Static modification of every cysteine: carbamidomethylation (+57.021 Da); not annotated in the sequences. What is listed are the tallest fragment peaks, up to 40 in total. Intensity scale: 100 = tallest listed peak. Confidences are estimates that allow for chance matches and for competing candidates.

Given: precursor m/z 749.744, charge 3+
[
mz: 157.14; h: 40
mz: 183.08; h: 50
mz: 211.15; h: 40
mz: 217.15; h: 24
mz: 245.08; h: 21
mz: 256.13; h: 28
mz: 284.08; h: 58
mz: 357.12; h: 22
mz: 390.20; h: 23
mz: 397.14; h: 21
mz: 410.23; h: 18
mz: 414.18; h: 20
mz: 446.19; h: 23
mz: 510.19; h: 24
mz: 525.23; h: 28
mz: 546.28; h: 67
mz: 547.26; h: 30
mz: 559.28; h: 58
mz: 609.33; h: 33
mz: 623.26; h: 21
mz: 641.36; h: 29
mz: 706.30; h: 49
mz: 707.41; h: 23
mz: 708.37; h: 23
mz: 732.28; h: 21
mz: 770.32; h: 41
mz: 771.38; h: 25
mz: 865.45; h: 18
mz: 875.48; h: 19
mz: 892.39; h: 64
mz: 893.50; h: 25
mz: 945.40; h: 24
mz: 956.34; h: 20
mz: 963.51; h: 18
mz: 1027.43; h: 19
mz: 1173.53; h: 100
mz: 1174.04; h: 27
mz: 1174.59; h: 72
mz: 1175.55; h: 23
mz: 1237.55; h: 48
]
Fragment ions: y4 510.19; y5 623.26; y6 770.32; y7 956.34; y8 1027.43; y10 1237.55; y15 2+ 945.40; b2 211.15; b5 641.36; b16 2+ 963.51; y1-H2O 157.14; b7-NH3 865.45; a2 183.08; y6 13C 771.38
Shortlist:
- LPFPWLQKPLAWFISTM[Oxidation]R | 0.99
Modified residues: oxidation on M17
Elemental formula: C111H163N25O23S
Calculated monoisotopic mass: 2246.2074 Da
Bonds covered: 10 of 17
Source protein: Ferrochelatase (hemH, Q10WR6)
Species: Trichodesmium erythraeum
Order not fixed by the main ion series: L1-P2, P4-W5, L6-K8, P9-L10, S15-T16, M17-R18

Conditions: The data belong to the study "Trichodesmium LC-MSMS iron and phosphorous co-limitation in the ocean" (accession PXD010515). Sample species: Trichodesmium erythraeum IMS101. Conditions of this sample: strain: IMS101. Proteins were cut into peptides with trypsin. Measurements were performed with Orbitrap Fusion as the instrument. Fragment m/z values are accurate only to about 0.5.